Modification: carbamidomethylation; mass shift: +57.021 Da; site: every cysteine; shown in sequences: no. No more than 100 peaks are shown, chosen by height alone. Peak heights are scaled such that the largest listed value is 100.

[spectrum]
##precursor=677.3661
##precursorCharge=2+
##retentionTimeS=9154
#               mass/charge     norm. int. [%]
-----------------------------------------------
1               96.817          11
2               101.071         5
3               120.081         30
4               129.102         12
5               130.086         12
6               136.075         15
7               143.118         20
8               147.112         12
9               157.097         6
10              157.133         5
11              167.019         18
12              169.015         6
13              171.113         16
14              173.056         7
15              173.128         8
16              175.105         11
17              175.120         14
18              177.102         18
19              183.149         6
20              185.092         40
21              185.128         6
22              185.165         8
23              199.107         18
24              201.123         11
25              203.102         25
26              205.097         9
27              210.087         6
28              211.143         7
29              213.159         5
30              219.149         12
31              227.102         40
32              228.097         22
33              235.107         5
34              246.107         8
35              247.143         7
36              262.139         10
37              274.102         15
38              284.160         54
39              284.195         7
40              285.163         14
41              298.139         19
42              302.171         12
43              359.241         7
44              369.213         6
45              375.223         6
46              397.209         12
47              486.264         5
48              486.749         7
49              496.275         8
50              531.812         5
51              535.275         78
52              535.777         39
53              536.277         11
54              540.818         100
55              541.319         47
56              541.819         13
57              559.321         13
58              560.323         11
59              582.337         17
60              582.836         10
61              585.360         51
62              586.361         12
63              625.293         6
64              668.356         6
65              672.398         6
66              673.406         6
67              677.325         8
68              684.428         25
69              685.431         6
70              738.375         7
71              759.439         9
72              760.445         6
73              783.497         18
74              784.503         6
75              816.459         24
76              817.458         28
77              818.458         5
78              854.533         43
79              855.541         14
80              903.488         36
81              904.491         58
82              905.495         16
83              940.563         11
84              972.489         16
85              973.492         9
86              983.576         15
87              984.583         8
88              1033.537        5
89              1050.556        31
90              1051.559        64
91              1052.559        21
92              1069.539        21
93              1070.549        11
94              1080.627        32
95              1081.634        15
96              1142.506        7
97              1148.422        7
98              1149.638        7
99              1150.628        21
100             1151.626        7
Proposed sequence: DGTPEAVVPLLDK, very high
Modifications: none
Chemical formula: C60H100N14O21
Calculated monoisotopic mass: 1352.7187 Da
Precursor error: -0.8 ppm
Matched intensity: 33%
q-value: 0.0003
Neutral mass: 1352.718 Da
Residues whose order the peaks leave open: D1-G2, P9-L10
Peaks accounted for: 129.10 = y1-H2O; 130.09 = y1-NH3; 147.11 = y1; 173.06 = b2; 246.11 = a3; 262.14 = y2; 274.10 = b3; 298.14 = PEA internal; 375.22 = y3; 397.21 = PEAV internal; 496.28 = PEAVV internal; 531.81 = y10-H2O 2+; 540.82 = y10 2+; 541.32 = y10 2+ isotope; 541.82 = y10 2+ 2nd isotope; 582.34 = y11-H2O 2+; 582.84 = y11-H2O 2+ isotope; 585.36 = y5; 586.36 = y5 isotope; 668.36 = prec-H2O 2+; 684.43 = y6; 685.43 = y6 isotope; 783.50 = y7; 784.50 = y7 isotope; 854.53 = y8; 855.54 = y8 isotope; 983.58 = y9; 984.58 = y9 isotope; 1080.63 = y10; 1081.63 = y10 isotope

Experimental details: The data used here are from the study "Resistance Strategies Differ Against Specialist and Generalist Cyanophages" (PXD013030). Sample conditions: organism: Synechococcus; treatment: cyanophage infection. The enzyme used for digestion was trypsin. Precursors were fragmented using HCD; instrument: Q Exactive.